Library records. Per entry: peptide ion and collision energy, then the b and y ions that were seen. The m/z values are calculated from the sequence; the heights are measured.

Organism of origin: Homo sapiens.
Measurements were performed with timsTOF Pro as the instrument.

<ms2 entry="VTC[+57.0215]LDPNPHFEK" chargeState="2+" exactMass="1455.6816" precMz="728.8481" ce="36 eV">
<mz>423.224 474.238 560.283 589.265 657.336 686.318 868.431 983.458 1096.542 1256.573</mz>
<y>413 464 403 642 454 290 999 464 250 112</y>
<label>"y3" "b4" "y4" "b5" "y5" "b6" "y7" "y8" "y9" "y10"</label>
</ms2>

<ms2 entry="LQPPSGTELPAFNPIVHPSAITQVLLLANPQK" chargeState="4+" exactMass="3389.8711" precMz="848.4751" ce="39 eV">
<mz>448.782 486.267 557.304 670.388 783.472 810.399 896.556 923.483 995.625 1020.104 1077.126 1198.634 1234.705 1248.168</mz>
<y>734 999 240 500 683 455 803 797 310 519 588 689 209 322</y>
<label>"y8++" "y4" "y5" "y6" "y7" "b8" "y8" "b9" "y9" "y19++" "y20++" "b23++" "y23++" "b24++"</label>
</ms2>

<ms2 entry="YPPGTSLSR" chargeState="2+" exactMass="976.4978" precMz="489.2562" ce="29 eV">
<mz>262.151 462.267 563.315 620.336 716.361 717.389 803.393 814.442</mz>
<y>32 511 124 191 233 999 370 137</y>
<label>"y2" "y4" "y5" "y6" "b7" "y7" "b8" "y8"</label>
</ms2>

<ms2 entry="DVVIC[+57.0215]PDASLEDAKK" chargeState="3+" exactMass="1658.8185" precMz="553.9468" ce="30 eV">
<mz>215.103 314.171 346.245 431.237 461.272 488.751 537.277 587.286 590.314 617.293 673.835 703.398 723.369 790.430 861.468 976.495 1073.547 1233.578</mz>
<y>119 187 192 194 177 210 292 107 203 999 236 278 165 444 359 126 519 96</y>
<label>"b2" "b3" "y3" "y8++" "y4" "y9++" "y10++" "b5" "y5" "y11++" "y12++" "y6" "y13++" "y7" "y8" "y9" "y10" "y11"</label>
</ms2>

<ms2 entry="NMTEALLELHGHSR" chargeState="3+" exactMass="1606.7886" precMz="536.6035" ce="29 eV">
<mz>347.138 353.691 418.212 456.231 474.754 531.296 566.815 593.290 631.336 681.860 706.374 773.386 835.417 902.429 948.501 1061.585 1132.622</mz>
<y>595 999 478 436 505 542 563 430 680 457 983 287 260 197 409 383 361</y>
<label>"b3" "y6++" "y7++" "y4" "y8++" "y9++" "y10++" "y5" "y11++" "y12++" "y6" "b7" "y7" "b8" "y8" "y9" "y10"</label>
</ms2>

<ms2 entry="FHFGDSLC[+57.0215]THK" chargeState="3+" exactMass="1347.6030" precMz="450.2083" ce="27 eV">
<mz>284.172 285.135 385.219 430.700 432.203 489.224 545.250 601.275 601.756 604.251 658.334 691.283 745.366 804.367 860.393 917.415 1064.483</mz>
<y>502 670 456 710 479 341 572 289 549 254 832 445 421 999 208 266 404</y>
<label>"y2" "b2" "y3" "y7++" "b3" "b4" "y4" "y10++" "b10++" "b5" "y5" "b6" "y6" "b7" "y7" "y8" "y9"</label>
</ms2>

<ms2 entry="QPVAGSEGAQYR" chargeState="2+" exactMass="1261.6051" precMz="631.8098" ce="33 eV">
<mz>466.241 540.278 594.299 723.342 810.374 867.396 938.433 1037.501</mz>
<y>331 472 325 135 595 368 999 331</y>
<label>"y3" "b6" "y5" "y6" "y7" "y8" "y9" "y10"</label>
</ms2>

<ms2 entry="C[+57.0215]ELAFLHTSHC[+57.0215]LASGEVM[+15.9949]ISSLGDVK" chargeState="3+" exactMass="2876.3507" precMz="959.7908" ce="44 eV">
<mz>246.181 290.081 403.165 418.230 474.202 531.314 532.786 621.270 669.334 678.795 705.378 734.354 735.337 770.855 818.462 871.413 907.403 956.938 965.497 972.461 1030.455 1064.566 1193.608 1202.585 1294.646 1408.699</mz>
<y>648 668 675 857 95 290 797 500 864 756 344 641 918 729 533 371 911 668 391 493 999 81 526 628 257 135</y>
<label>"y2" "b2" "b3" "y4" "b4" "y5" "y10++" "b5" "y13++" "b11++" "y7" "b6" "b12++" "b13++" "y8" "b7" "b16++" "b17++" "y9" "b8" "b18++" "y10" "y11" "y22++" "y24++" "y14"</label>
</ms2>